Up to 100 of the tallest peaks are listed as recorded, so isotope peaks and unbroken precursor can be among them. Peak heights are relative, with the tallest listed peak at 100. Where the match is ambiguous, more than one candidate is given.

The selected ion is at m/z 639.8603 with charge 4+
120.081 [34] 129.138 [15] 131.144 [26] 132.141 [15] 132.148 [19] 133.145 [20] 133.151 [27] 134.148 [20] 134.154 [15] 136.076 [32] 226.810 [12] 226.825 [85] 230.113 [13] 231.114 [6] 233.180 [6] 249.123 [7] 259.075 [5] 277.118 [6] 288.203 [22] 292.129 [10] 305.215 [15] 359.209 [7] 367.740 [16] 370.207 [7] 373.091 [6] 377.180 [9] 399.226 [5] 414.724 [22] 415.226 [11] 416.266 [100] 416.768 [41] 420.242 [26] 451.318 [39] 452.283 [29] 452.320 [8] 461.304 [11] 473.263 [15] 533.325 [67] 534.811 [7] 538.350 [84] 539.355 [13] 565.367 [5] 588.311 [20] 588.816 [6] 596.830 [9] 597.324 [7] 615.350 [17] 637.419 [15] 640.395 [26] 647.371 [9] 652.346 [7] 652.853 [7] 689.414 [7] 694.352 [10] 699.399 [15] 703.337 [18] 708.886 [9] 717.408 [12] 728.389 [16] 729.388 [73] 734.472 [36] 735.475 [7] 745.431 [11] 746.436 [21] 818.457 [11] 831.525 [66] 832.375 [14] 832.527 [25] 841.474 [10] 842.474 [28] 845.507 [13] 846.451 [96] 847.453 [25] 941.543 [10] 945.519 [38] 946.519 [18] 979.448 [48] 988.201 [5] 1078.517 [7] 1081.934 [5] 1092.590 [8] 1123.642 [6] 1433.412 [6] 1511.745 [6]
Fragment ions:
ion	m/z
y1	451.318
y2	538.350
y3	637.419
y4	734.472
y4^2+	367.740
y5	831.525
y5^2+	416.266
b1	420.242
b2	533.325
b4	717.408
b5	846.451
b6	945.519
b7	1092.590
b4-18	699.399
a4	689.414
a5	818.457
internal-TQ	230.113
internal-FT-18	231.114
internal-FT	249.123
internal-YQ	292.129
internal-FTQ	377.180
imm. F	120.081
imm. Y	136.076
cleaved tag	305.215
reporter	129.138
reporter	131.144
reporter	132.141
reporter	132.148
reporter	133.145
reporter	133.151
reporter	134.148
reporter	134.154
y5^2+ M+1	416.768
y1 M+1	452.320
y2 M+1	539.355
y4 M+1	735.475
y5 M+1	832.527
b5 M+1	847.453
b6 M+1	946.519
Hits: {"(+304.21)-DLPSEVFTQIYQPPVSK(+304.21)": "99%"}
Elemental formula: C106[13C]14H188N22[15N]4O34
Theoretical neutral mass: 2555.4132 Da
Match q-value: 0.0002
Precursor neutral mass: 2555.412 Da

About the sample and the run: Proteins were digested with trypsin. Data acquired on Orbitrap Fusion Lumos.